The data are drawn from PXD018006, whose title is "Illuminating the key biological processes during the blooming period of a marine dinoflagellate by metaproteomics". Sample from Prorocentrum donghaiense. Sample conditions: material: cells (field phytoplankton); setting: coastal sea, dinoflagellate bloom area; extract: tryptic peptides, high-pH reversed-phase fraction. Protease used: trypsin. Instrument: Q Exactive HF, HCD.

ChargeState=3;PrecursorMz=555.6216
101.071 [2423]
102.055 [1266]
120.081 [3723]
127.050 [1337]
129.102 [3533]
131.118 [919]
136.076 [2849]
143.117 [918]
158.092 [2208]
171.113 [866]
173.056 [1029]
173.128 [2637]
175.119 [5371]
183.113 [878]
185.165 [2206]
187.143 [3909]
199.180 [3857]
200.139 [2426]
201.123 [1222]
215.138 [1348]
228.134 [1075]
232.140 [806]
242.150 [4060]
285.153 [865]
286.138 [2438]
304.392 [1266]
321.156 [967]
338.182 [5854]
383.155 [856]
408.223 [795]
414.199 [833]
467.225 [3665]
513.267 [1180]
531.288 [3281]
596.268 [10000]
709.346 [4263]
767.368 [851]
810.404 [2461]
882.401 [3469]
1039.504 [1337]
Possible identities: {"GDLQVIGATTIEEYR": "99%"}
Elemental formula: C72H117N19O26; Theoretical neutral mass: 1663.8417 Da; Matched intensity: 66%; Bond coverage: 11 of 14; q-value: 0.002; Protein: Uncharacterized protein (PCOR1329_LOCUS63360, A0ABN9W273); Residues the ladder does not order: G1-D2, G7-T9
Identified fragments: y1 175.12; y2 338.18; y3 467.23; y4 596.27; y5 709.35; y6 810.40; y9 1039.50; b2 173.06; b3 286.14; b4 414.20; b5 513.27; y1-NH3 158.09; y2-NH3 321.16; internal-IG-CO 143.12; internal-IG 171.11; internal-TI-CO 187.14; internal-QV-CO 200.14; internal-TI 215.14; internal-QV 228.13; internal-LQ 242.15; imm(Q) 101.07; imm(E) 102.06; imm(Y) 136.08